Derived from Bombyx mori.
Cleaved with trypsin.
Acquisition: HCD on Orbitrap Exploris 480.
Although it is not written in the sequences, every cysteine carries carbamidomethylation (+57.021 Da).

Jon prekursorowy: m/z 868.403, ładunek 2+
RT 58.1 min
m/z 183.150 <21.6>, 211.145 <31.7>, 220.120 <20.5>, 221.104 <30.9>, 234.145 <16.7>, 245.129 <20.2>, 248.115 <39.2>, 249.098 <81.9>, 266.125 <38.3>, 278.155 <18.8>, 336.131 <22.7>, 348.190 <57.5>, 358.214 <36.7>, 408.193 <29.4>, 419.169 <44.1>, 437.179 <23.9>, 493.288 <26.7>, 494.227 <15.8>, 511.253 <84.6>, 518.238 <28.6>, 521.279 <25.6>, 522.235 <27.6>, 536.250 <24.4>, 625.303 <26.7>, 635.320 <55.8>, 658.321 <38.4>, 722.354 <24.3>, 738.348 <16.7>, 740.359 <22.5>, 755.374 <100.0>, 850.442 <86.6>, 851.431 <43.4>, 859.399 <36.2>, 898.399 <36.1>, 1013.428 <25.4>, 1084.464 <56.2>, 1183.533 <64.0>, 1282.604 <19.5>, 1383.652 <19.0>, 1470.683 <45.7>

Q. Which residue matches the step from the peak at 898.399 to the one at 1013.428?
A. The gap is 115.029, which matches aspartate (D), residue mass 115.027.

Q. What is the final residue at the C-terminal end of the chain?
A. Lysine, symbol K.

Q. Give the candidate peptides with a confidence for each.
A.
1. QHSTVVADTGDFEAMK: 99%

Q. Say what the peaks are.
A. y2 at 278.155 | y5 at 625.303 | y8 at 898.399 | y9 at 1013.428 | y10 at 1084.464 | y11 at 1183.533 | y12 at 1282.604 | y13 at 1383.652 | y14 at 1470.683 | b2 at 266.125 | b2-H2O at 248.115 | b2-NH3 at 249.098 | b3-NH3 at 336.131 | b4-NH3 at 437.179 | b5-NH3 at 536.250 | b6-NH3 at 635.320 | p-H2O²⁺ at 859.399

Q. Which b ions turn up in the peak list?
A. b2.

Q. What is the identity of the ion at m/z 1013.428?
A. At m/z 1013.428 the ion is y9, which denotes the last 9 residues (DTGDFEAMK), charge 1+.

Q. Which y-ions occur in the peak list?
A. y2, y5, y8, y9, y10, y11, y12, y13 and y14.

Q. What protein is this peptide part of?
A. Transaldolase (Q1HPK3), residues 20 to 35.